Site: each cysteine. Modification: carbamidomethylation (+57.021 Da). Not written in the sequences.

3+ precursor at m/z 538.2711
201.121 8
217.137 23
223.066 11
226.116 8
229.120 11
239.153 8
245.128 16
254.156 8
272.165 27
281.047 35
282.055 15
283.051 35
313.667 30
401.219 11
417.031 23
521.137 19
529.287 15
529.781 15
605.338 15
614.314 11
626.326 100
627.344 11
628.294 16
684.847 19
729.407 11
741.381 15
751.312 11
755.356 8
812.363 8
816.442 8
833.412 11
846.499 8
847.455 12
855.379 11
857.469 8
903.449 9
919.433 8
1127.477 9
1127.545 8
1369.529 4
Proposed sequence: MLLKDQEEPQEPR (99%)
Precursor error: -0.7 ppm
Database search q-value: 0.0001
Residues the ladder does not order: D5-Q6, P9-Q10, E11-R13
Fragment matches: a2 at 217.137, b2 at 245.128, y5^2 at 313.667, y3 at 401.219, y5 at 626.326, y10^2 at 628.294, y11^2 at 684.847, b6 at 729.407, y12^2 at 741.381, y6 at 755.356, y9 at 1127.477

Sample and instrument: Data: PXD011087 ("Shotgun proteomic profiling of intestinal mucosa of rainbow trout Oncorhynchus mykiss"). Organism: Oncorhynchus mykiss. Sample details: material: posterior intestinal mucosa; treatment: mock exposure (sterile tryptic soya broth); time: 3 days post exposure; extract: FASP tryptic digest. The digest was prepared with trypsin. MS/MS acquired on TripleTOF 5600.